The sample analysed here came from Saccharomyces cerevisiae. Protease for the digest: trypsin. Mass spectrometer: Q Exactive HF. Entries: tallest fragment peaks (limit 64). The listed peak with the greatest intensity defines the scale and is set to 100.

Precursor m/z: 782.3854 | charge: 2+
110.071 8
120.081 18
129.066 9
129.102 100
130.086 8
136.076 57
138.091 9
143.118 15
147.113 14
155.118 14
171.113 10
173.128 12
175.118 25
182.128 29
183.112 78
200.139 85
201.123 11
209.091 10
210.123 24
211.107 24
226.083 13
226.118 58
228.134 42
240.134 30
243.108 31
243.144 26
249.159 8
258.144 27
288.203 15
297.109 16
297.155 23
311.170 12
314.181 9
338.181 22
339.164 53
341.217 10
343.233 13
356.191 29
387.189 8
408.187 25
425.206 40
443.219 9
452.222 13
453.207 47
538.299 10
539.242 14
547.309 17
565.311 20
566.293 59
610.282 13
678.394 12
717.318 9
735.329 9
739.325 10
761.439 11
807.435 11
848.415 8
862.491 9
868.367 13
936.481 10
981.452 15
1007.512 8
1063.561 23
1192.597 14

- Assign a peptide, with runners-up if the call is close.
  QVQNLLEEANKYD (very high, 99%)

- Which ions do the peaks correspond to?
  297.109 [y2], 425.206 [y3], 539.242 [y4], 610.282 [y5], 739.325 [y6], 868.367 [y7], 981.452 [y8], 228.134 [b2], 356.191 [b3], 210.123 [b2-18], 211.107 [b2-17], 338.181 [b3-18], 339.164 [b3-17], 452.222 [b4-18], 453.207 [b4-17], 565.311 [b5-18], 566.293 [b5-17], 678.394 [b6-18], 807.435 [b7-18], 936.481 [b8-18], 1007.512 [b9-18], 200.139 [a2], 243.108 [internal QN], 243.144 [internal NK], 314.181 [internal ANK], 341.217 [internal NLL], 136.076 [imm(Y)]

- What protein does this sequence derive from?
  Histone-lysine N-methyltransferase, H3 lysine-79 specific (DOT1, Q04089), residues 57 to 69.

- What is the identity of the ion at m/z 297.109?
  That peak, m/z 297.109, is y2: the last 2 residues (YD), charge 1+.